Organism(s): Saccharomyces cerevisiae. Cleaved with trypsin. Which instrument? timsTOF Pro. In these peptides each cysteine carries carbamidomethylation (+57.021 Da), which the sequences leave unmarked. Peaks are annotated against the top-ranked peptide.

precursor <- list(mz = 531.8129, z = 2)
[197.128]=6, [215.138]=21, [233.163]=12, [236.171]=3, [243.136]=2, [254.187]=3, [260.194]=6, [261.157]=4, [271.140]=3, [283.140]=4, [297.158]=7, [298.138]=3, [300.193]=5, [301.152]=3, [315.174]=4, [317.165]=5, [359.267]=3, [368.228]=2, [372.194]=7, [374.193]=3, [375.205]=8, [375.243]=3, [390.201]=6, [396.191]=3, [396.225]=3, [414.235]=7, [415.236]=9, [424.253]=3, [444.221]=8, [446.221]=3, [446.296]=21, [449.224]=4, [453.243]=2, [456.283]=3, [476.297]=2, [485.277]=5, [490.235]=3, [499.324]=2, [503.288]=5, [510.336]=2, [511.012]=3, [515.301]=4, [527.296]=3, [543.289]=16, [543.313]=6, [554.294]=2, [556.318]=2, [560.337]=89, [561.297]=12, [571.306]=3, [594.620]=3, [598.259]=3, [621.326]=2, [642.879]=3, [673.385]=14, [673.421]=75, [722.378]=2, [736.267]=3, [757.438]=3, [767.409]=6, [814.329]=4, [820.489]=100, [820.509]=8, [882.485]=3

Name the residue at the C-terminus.
That is lysine (K).

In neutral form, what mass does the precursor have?
Evaluating 2 × (m/z − 1.00728) gives 1061.611 Da.

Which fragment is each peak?
y2 260.194
y3 359.267
y4 446.296
y5 560.337
y6 673.421
y7 820.489
b2 243.136
b3 390.201
b4 503.288
y5-NH3 543.313
b3-H2O 372.194
b4-H2O 485.277
a2 215.138
int(IF-CO) 233.163
int(IF) 261.157
int(NSV-H2O) 283.140
int(SVL) 300.193
int(NSV) 301.152
int(INSV) 414.235

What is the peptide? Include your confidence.
1) EIFINSVLK: near certain, 99%

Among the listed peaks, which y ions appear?
y2, y3, y4, y5, y6 and y7.